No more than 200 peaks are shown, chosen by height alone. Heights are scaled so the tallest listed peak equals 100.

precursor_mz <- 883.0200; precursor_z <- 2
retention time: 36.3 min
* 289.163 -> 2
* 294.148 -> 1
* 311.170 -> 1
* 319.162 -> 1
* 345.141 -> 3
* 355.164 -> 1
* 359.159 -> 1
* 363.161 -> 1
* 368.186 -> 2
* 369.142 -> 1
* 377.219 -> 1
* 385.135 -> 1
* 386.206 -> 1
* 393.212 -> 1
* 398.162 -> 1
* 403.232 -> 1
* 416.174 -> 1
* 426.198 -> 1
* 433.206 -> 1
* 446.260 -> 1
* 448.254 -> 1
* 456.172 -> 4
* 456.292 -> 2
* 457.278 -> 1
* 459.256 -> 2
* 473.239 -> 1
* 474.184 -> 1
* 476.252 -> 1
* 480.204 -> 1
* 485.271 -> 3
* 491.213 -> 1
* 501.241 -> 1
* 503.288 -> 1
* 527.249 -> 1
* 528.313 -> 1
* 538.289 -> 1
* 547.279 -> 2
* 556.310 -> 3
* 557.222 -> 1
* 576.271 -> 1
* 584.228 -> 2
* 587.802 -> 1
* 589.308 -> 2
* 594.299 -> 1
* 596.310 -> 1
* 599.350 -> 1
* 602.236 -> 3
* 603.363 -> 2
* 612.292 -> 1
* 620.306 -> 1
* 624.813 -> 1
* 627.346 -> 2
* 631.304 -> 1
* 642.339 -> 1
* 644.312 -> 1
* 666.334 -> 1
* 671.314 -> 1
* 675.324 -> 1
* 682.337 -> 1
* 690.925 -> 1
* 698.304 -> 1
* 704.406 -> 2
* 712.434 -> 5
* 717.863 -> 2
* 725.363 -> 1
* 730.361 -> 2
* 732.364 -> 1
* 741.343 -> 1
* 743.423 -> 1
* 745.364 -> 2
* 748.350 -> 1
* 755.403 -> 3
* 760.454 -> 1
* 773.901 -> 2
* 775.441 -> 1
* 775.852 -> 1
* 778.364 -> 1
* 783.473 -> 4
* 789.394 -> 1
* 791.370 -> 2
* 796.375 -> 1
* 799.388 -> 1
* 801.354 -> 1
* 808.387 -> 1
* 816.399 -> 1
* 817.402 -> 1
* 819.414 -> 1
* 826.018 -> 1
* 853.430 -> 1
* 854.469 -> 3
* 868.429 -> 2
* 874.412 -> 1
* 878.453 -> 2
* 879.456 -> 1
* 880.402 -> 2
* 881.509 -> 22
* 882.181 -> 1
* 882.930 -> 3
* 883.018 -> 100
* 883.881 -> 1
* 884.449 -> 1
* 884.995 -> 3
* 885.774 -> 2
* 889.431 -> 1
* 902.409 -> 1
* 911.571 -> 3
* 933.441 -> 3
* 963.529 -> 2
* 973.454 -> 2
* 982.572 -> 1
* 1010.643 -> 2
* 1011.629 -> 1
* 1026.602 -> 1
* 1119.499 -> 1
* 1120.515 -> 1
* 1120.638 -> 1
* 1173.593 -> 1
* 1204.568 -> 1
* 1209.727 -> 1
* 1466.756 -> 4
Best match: AGKEVAAQVKAPLVLRD (99%)
Elemental formula: C78H137N23O23; Monoisotopic mass: 1764.0258 Da; Precursor error: -0.2 ppm; Bond coverage: 9 of 16; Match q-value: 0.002; Organism: Camelus dromedarius; Measured neutral mass: 1764.025 Da; Order not shown by the fragments: A1-E4, P12-V14, L15-D17
Fragment matches:
883.018	p^2+
712.434	y6
783.473	y7
556.310	b6
485.271	b5
911.571	y8
854.469	b9
755.403	b8
627.346	b7
456.292	y8^2+
1010.643	y9
368.186	b4-18
982.572	b10
528.313	a6
386.206	b4
1209.727	y11
599.350	a7
403.232	y3
538.289	b6-18
457.278	a5

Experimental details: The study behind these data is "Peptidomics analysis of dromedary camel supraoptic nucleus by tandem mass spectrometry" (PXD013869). The sample was sourced from Camelus dromedarius. Sample conditions: run type: fraction series; material: supraoptic nucleus; setting: winter; extract: aqueous 2,5-dihydroxybenzoic acid extract, C18 HPLC fraction. Sample preparation did not include digestion with a protease. Run on impact HD.